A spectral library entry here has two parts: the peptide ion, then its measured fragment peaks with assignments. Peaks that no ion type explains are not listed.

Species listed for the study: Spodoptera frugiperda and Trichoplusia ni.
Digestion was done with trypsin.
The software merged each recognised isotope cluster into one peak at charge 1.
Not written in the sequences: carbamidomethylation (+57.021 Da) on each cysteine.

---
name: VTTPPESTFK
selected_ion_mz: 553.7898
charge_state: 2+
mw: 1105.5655
x: [1007.504,906.457,888.447,805.410,787.398,708.357,690.344,659.304,611.303,512.234,482.261,395.233,294.182,284.161,201.124,199.108,183.113,181.097,173.129,171.113,147.113,130.086,129.102]
RelativeIntensity: [6,25,15,100,3,47,1,2,3,2,4,1,1,9,6,3,12,3,7,4,2,1,1]
annotation: ["y9","y8","y8-H2O","y7","y7-H2O","y6","y6-H2O","PPESTF internal","y5","PPEST internal","y4","y3","y2","b3-H2O","b2","TP internal","b2-H2O","TP-H2O internal","a2","TP-CO internal","y1","y1-NH3","y1-H2O"]
How sure: high, 99%

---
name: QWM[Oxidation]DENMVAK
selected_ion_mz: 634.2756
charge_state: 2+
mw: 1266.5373
x: [1103.432,1032.393,953.407,933.318,889.409,806.372,802.281,691.346,562.304,560.181,490.162,448.259,445.155,359.120,317.218,298.118,297.135,287.150,263.070,218.150,200.139,159.092,147.113,130.087,129.102]
RelativeIntensity: [15,23,77,70,59,100,55,41,33,22,14,19,35,16,33,31,17,35,10,96,15,10,45,17,35]
annotation: ["b9-H2O","b8-H2O","y8","b7-H2O","y8-CH4SO","y7","b6-H2O","y6","y5","b4-NH3","DENM internal","y4","b3-NH3","DEN internal","y3","b2-NH3","b2-H2O","a2","M[Oxidation]D internal","y2","y2-H2O","imm. W","y1","y1-NH3","y1-H2O"]
How sure: high, 99%